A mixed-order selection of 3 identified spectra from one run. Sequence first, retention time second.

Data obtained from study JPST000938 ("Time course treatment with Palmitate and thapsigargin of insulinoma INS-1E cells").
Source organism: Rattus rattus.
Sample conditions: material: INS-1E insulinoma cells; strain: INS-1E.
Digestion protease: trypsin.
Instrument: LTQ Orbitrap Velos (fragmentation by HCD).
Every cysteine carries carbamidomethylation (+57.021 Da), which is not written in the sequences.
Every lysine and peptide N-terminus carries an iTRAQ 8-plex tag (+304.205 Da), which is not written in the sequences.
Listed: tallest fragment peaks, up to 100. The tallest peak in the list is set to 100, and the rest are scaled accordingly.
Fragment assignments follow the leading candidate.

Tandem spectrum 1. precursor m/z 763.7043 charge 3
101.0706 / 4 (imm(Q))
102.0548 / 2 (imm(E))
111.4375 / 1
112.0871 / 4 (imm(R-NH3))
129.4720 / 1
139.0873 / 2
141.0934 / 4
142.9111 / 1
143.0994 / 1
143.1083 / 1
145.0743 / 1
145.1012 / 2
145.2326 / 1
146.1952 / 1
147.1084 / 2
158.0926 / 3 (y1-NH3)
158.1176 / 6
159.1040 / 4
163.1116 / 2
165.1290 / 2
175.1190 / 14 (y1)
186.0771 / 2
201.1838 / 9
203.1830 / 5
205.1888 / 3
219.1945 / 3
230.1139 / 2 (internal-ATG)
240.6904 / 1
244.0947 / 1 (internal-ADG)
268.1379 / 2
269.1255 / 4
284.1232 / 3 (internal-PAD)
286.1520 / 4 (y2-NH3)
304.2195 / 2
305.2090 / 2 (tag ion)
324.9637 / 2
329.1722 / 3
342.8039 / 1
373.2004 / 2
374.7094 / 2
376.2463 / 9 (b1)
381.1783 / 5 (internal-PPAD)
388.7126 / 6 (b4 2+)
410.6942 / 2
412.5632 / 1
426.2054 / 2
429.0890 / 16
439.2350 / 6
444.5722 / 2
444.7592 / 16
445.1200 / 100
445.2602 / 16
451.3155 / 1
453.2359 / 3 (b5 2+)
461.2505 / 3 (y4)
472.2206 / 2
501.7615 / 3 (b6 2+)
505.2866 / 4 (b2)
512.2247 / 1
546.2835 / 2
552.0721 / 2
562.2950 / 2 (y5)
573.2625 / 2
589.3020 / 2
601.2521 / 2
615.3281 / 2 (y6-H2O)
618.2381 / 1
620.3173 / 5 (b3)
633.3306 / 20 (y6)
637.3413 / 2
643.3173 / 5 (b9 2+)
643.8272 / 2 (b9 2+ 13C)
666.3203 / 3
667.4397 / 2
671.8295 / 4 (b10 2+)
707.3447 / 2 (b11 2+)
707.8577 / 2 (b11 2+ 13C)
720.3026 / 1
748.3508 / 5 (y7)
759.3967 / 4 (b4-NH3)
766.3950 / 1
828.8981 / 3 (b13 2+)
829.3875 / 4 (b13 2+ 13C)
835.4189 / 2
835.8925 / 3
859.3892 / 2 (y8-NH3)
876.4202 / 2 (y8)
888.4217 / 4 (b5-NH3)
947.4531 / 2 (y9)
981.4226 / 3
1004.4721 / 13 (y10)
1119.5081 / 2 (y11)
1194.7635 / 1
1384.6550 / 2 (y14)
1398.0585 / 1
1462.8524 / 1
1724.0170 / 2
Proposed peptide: AEDREPPADGAQDATGTQR
Estimated confidence: 0.99
Retention time: 22.6 min

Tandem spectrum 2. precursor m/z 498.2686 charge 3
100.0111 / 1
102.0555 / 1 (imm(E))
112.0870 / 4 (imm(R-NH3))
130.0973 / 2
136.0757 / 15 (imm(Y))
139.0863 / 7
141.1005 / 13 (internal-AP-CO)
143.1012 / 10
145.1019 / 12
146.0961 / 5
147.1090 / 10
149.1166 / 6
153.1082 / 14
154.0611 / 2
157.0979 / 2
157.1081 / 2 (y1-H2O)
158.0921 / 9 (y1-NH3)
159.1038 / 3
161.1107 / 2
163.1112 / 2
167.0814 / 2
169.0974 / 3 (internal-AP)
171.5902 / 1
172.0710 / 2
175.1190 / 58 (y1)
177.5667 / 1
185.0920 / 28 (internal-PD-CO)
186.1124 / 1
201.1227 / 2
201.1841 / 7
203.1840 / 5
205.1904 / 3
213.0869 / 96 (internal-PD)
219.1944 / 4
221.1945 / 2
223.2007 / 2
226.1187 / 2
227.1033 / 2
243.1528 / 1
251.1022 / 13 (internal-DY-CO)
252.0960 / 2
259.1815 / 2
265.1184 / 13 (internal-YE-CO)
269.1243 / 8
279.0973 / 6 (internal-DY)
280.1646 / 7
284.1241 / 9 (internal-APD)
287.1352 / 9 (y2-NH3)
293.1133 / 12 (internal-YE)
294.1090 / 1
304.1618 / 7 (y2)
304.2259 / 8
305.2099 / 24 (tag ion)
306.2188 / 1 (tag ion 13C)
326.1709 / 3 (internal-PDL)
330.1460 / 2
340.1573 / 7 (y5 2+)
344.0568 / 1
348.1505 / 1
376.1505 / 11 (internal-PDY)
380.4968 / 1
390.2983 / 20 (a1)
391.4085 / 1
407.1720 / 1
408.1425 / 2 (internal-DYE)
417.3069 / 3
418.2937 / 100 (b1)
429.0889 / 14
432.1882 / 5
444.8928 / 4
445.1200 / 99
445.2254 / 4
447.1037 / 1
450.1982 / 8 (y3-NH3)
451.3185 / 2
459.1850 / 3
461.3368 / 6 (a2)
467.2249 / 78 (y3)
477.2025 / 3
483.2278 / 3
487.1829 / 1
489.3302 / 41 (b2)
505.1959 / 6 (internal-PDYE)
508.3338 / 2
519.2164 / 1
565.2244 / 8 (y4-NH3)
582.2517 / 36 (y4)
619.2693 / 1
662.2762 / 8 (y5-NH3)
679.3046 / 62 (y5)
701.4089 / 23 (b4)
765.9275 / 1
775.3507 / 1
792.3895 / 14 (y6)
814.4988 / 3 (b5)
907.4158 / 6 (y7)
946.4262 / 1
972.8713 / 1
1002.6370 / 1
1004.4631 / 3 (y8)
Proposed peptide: IAPDLPDYER
Estimated confidence: 0.99
Retention time: 59.2 min

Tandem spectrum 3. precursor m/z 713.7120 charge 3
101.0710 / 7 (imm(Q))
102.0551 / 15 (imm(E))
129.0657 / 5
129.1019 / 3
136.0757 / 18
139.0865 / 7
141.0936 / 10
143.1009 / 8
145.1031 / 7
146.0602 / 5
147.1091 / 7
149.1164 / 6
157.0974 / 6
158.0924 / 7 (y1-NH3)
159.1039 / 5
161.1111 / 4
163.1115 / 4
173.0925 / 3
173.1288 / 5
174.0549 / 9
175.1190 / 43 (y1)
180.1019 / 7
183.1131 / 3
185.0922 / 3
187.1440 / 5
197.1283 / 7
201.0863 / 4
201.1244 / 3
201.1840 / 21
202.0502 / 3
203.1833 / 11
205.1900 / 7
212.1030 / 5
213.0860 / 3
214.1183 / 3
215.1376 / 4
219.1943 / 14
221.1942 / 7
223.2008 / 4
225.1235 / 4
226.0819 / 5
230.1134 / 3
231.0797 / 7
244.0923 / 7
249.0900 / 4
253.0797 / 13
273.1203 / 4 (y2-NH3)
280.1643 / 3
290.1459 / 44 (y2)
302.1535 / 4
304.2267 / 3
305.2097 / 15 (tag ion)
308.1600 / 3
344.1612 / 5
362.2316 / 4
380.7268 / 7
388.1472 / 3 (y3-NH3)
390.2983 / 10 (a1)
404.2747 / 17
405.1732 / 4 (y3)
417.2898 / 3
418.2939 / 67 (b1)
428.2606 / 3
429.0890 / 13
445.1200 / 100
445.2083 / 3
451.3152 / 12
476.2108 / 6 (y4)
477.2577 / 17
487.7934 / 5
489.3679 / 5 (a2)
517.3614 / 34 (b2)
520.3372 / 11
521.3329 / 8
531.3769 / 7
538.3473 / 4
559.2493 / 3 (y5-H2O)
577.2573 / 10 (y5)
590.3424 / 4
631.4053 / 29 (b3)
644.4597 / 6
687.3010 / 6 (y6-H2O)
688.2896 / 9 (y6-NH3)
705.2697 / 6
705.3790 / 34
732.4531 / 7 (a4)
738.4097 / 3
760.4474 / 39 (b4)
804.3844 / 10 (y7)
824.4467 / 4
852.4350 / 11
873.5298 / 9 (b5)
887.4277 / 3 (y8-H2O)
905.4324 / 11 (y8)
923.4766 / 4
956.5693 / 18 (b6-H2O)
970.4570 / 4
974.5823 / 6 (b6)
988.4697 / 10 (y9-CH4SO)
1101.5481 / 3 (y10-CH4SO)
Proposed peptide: IVNELTLM[Oxidation]TVQTADDR
Estimated confidence: 0.99
Retention time: 74.3 min